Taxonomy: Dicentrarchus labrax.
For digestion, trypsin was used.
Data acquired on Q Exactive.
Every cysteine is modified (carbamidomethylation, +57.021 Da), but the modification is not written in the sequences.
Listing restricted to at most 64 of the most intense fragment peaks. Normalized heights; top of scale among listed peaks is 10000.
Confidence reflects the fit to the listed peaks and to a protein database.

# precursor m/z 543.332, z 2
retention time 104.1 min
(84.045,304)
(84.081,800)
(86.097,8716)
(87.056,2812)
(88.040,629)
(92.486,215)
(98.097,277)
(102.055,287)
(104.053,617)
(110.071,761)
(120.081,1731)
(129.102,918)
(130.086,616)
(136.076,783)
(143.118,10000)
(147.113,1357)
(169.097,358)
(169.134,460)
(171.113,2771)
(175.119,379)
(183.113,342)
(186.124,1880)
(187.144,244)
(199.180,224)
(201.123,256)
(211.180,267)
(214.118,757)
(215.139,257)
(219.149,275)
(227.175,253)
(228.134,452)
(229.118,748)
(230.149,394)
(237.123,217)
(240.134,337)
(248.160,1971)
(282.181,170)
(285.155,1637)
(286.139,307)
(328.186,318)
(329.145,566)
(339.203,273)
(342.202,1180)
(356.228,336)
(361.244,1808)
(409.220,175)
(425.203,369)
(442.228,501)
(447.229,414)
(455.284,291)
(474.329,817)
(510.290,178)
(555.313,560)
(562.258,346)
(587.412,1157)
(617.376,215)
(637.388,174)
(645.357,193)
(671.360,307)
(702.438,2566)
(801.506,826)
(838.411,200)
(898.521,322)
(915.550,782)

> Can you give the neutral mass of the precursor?
1084.649 Da, calculated as (m/z − 1.00728) × 2.

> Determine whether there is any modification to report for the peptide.
No, nothing to report.

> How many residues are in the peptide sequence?
10 amino acid residues.

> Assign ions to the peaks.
[(147.113, "y1 +K"), (248.160, "y2 +T"), (361.244, "y3 +L"), (474.329, "y4 +L"), (587.412, "y5 +L"), (702.438, "y6 +D"), (801.506, "y7 +V"), (915.550, "y8 +N"), (171.113, "b2 +GL"), (285.155, "b3 +N"), (129.102, "y1-H2O"), (130.086, "y1-NH3"), (230.149, "y2-H2O"), (898.521, "y8-NH3"), (143.118, "a2"), (186.124, "int NV-CO"), (187.144, "int LT-CO"), (199.180, "int LL-CO"), (201.123, "int DL-CO"), (214.118, "int NV"), (215.139, "int LT"), (227.175, "int LL"), (228.134, "int LN"), (229.118, "int DL"), (328.186, "int VDL"), (329.145, "int NVD"), (342.202, "int DLL"), (442.228, "int LNVD"), (455.284, "int DLLL"), (84.081, "imm. K-NH3"), (86.097, "imm. L/I"), (87.056, "imm. N"), (88.040, "imm. D")]

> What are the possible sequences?
GLNVDLLLTK [very high, 99%]